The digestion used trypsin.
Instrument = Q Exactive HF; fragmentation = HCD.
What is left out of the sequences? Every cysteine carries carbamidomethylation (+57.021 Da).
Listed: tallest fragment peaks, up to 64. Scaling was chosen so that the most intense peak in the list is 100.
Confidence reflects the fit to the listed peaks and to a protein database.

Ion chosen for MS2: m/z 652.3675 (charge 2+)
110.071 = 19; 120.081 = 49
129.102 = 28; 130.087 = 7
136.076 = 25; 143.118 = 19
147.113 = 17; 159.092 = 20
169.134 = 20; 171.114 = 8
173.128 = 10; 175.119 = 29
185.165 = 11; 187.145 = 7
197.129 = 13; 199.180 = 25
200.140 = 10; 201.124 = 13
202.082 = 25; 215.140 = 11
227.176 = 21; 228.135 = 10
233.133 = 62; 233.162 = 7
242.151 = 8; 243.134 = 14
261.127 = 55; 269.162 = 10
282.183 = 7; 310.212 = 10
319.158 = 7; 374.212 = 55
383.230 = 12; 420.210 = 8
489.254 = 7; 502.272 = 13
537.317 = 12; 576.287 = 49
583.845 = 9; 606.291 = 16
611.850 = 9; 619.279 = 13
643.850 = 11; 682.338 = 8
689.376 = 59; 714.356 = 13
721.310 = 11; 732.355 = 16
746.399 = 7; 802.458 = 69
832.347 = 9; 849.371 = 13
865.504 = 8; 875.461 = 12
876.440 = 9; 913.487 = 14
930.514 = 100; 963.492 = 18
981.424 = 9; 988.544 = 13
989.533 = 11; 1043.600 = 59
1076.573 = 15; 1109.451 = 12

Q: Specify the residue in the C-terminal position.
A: Arginine (R).

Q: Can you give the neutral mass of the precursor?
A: The m/z less the proton mass (1.00728), all multiplied by 2, is 1302.720 Da.

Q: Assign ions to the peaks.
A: 159.09 (imm(W)) | 173.13 (int IS-CO) | 175.12 (y1) | 197.13 (b2-CH4SO) | 199.18 (int LL-CO) | 201.12 (int IS) | 227.18 (int LL) | 233.13 (a2) | 242.15 (int LQ) | 261.13 (b2) | 310.21 (b3-CH4SO) | 374.21 (b3) | 489.25 (y3) | 502.27 (b4) | 576.29 (y4) | 643.85 (parent-NH3 2+) | 689.38 (y5) | 802.46 (y6) | 913.49 (y7-NH3) | 930.51 (y7) | 1043.60 (y8)

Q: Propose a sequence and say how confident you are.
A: M(ox)LLQLISQWR 90%
Probably mixed in: M(ox)AATEVLIEMQDWTGDK (3+, m/z 651.97): 147.11 (y1) | 319.16 (y3) | 420.21 (y4) | 606.29 (y5) | 619.28 (b6) | 732.36 (b7) | 849.37 (y7) | 1109.45 (y9)